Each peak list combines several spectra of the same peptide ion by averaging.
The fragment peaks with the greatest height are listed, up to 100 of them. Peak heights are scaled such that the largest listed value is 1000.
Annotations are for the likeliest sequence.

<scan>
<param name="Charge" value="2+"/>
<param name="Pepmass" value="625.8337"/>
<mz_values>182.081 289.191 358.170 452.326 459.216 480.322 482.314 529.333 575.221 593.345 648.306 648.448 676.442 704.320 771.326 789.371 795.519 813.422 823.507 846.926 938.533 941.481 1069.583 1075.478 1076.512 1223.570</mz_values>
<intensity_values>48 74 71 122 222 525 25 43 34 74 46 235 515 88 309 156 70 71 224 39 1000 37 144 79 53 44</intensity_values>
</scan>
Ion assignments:
  182.081 y1 +Y
  771.326 y6
  480.322 b4
  289.191 b5^2 +P
  676.442 b6 +V
  823.507 b7 +F
  938.533 b8 +D
  1069.583 b9 +M
  452.326 a4
  648.448 a6
  795.519 a7
  459.216 int PVFD
Interpretation: RIPIPVFDMY
Confidence in the match: almost certain
Other contenders: none found
PTMs: none
Theoretical neutral mass: 1249.6529 Da
Explained intensity: 80%
Bonds covered: 6 of 9

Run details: The biological source of the sample is Zea mays. Ion dissociation was performed by CID.